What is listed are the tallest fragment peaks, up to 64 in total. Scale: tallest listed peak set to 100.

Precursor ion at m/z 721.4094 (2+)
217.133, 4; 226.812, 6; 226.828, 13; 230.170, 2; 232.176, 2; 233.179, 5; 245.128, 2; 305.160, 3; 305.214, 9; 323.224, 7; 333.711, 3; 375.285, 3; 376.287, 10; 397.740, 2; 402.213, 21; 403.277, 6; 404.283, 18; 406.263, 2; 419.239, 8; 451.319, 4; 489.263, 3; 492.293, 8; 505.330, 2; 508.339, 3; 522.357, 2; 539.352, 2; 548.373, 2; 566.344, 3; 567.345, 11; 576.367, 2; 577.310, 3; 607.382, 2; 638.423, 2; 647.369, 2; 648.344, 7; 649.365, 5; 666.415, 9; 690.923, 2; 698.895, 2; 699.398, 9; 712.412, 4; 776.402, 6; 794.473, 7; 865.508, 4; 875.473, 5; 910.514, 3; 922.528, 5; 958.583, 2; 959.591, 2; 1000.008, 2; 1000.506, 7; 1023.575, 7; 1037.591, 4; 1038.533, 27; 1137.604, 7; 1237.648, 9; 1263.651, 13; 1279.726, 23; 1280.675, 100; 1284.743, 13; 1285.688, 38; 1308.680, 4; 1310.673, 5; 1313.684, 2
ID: [TMTpro]-VYVQAGTPFR (confidence 0.99)
PTMs: a TMTpro tag on the N-terminus
Monoisotopic mass: 1440.8050 Da
Ion assignments: 419.239 -> y3 | 577.310 -> y5 | 648.344 -> y6 | 776.402 -> y7 | 875.473 -> y8 | 1038.533 -> y9 | 404.283 -> b1 | 567.345 -> b2 | 666.415 -> b3 | 794.473 -> b4 | 865.508 -> b5 | 922.528 -> b6 | 1023.575 -> b7 | 305.160 -> y2-NH3 | 402.213 -> y3-NH3 | 376.287 -> a1 | 539.352 -> a2 | 638.423 -> a3 | 305.214 -> whole tag

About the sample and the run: The digestion used trypsin. Recorded on Orbitrap Fusion Lumos.